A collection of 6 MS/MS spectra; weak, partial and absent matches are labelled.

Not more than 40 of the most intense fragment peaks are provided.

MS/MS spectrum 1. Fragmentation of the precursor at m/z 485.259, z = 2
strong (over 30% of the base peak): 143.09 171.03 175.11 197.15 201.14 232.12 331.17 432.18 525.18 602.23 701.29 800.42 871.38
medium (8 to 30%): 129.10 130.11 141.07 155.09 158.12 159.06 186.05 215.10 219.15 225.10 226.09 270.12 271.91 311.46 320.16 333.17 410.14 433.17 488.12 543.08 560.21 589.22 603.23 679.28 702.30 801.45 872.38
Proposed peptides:
- [-17.0265]-QLANQTVGR | near certain
Modifications: ammonia loss on the N-terminus; Formula: C40H68N14O14; Theoretical neutral mass: 968.5039 Da; Precursor neutral mass: 968.503 Da; Order not shown by the fragments: Q1-L2, A3-N4
Ion assignments: 158.12 = y1-NH3; 175.11 = y1; 197.15 = a2; 215.10 = y2-NH3; 225.10 = b2; 232.12 = y2; 331.17 = y3; 410.14 = b4; 432.18 = y4; 433.17 = y4 13C; 560.21 = y5

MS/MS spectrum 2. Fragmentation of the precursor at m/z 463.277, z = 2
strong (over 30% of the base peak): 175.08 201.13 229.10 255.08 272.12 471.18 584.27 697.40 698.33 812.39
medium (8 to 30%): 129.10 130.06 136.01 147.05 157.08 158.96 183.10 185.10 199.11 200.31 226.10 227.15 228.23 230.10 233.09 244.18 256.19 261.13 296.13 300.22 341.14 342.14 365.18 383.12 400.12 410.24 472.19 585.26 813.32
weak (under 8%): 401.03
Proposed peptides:
- LLDAAK[+42.0106]PR | likely
- MPLLLNPK | long shot
- [+42.0106]-LLDAAKPR | long shot
Precursor neutral mass: 924.539 Da
Ion assignments (best match): 157.08 = y1-H2O; 175.08 = y1; 199.11 = a2; 227.15 = b2; 255.08 = y2-NH3; 272.12 = y2; 342.14 = b3; 584.27 = y5; 585.26 = y5 13C; 812.39 = y7; 813.32 = y7 13C

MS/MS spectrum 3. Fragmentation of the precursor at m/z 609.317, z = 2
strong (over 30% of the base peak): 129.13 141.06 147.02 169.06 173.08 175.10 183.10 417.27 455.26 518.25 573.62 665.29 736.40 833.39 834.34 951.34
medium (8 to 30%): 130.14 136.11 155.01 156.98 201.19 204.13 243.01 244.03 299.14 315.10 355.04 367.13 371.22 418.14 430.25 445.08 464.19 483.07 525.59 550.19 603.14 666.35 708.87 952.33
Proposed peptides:
- [-17.0265]-QVSSPAFTNKR | near certain
Modifications: ammonia loss on the N-terminus; Formula: C53H84N16O17; Theoretical neutral mass: 1216.6200 Da; Precursor neutral mass: 1216.619 Da; Order not shown by the fragments: Q1-S4, N9-K10
Ion assignments: 156.98 = y1-H2O; 175.10 = y1; 183.10 = a2; 367.13 = b4-H2O; 417.27 = y3; 418.14 = y3 13C; 464.19 = b5-H2O; 518.25 = y4; 665.29 = y5; 666.35 = y5 13C; 736.40 = y6; 833.39 = y7; 834.34 = y7 13C

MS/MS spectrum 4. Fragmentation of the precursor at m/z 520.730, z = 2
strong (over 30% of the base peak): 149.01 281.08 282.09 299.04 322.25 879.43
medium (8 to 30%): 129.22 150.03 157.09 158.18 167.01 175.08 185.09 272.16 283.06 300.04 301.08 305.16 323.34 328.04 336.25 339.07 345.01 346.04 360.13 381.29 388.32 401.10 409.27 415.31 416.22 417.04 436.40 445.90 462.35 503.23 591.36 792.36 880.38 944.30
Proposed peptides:
- PSSNM[+15.9949]ADFR | near certain
Modifications: oxidation on M5; Formula: C42H65N13O16S; Theoretical neutral mass: 1039.4393 Da; Precursor neutral mass: 1039.445 Da; Order not shown by the fragments: P1-S2, N4-D7
Ion assignments: 157.09 = a2 or y1-H2O; 167.01 = b2-H2O; 175.08 = y1; 185.09 = b2; 272.16 = b3; 305.16 = y2-NH3; 322.25 = y2

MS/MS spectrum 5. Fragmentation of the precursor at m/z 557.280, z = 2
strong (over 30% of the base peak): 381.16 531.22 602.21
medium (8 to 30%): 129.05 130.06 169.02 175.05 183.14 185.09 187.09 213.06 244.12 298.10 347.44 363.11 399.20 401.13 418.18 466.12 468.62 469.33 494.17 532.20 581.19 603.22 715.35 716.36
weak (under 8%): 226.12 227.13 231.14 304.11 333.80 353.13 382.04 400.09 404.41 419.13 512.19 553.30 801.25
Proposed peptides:
- [-17.0265]-QGETLALNER | near certain
Modifications: ammonia loss on the N-terminus; Formula: C46H76N14O18; Theoretical neutral mass: 1112.5462 Da; Precursor neutral mass: 1112.545 Da; Order not shown by the fragments: Q1-G2
Ion assignments: 169.02 = b2; 175.05 = y1; 298.10 = b3; 304.11 = y2; 381.16 = b4-H2O; 399.20 = b4; 401.13 = y3-NH3; 418.18 = y3; 419.13 = y3 13C; 494.17 = b5-H2O; 512.19 = b5; 531.22 = y4; 532.20 = y4 13C; 602.21 = y5; 603.22 = y5 13C; 715.35 = y6; 716.36 = y6 13C

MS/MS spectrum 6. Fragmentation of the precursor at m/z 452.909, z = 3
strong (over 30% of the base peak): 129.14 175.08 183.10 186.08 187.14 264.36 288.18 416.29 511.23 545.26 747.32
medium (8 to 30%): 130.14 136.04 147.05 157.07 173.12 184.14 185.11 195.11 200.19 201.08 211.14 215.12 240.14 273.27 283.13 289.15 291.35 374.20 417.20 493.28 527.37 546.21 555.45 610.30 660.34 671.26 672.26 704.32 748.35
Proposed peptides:
- [-18.0106]-EVGKDVSDEKLR | near certain
Modifications: dehydration on the N-terminus; Formula: C57H97N17O21; Theoretical neutral mass: 1355.7045 Da; Precursor neutral mass: 1355.705 Da; Order not shown by the fragments: E1-V2, G3-D5
Ion assignments: 157.07 = y1-H2O; 175.08 = y1; 183.10 = a2; 211.14 = b2; 240.14 = a3; 273.27 = y4 2+; 283.13 = y7 3+; 288.18 = y2; 374.20 = y6 2+; 416.29 = y3; 417.20 = y3 13C; 493.28 = b5-H2O; 511.23 = b5; 545.26 = y4 or y9 2+; 610.30 = b6; 660.34 = y5; 747.32 = y6; 748.35 = y6 13C

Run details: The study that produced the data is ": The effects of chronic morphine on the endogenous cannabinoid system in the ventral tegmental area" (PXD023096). Material from Rattus norvegicus was analysed. Which instrument? Orbitrap Fusion Lumos. The fragment scans are low resolution (about ±0.5 m/z).